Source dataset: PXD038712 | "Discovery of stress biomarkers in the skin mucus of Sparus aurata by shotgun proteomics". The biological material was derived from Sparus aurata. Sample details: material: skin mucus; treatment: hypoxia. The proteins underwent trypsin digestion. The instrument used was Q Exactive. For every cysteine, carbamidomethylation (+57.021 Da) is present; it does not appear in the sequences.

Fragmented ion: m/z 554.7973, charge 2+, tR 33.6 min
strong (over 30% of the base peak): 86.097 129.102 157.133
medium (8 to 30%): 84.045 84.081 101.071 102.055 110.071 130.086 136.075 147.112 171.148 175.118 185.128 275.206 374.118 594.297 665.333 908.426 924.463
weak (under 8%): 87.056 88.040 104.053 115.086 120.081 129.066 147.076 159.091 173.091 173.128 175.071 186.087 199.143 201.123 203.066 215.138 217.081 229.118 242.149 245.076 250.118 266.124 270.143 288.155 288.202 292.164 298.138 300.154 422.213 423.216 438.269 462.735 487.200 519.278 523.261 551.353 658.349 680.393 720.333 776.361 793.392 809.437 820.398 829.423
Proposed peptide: ALDEELYKK (high)
Mods: none | Molecular formula: C50H81N11O17 | Monoisotopic mass: 1107.5812 Da | Explained intensity: 64% | Bonds covered: 8 of 8 | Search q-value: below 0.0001 | Protein match: glutamine--fructose-6-phosphate transaminase (isomerizing) (GFPT2, A0A671WGV0) | Order not fixed by the main ion series: none
Fragment annotation: y1 147.112 | y2 275.206 | y3 438.269 | y4 551.353 | y5 680.393 | y6 809.437 | y7 924.463 | y7 2+ 462.735 | y8 2+ 519.278 | b2 185.128 | b3 300.154 | y1-H2O 129.102 | y1-NH3 130.086 | a2 157.133 | LD-CO internal 201.123 | DE-CO internal 217.081 | LD internal 229.118 | DE internal 245.076 | YK internal 292.164 | DEE internal 374.118 | LDEE internal 487.200 | imm E-H2O 84.045 | imm K-NH3 84.081 | imm L/I 86.097 | imm D 88.040 | imm E 102.055 | imm Y 136.075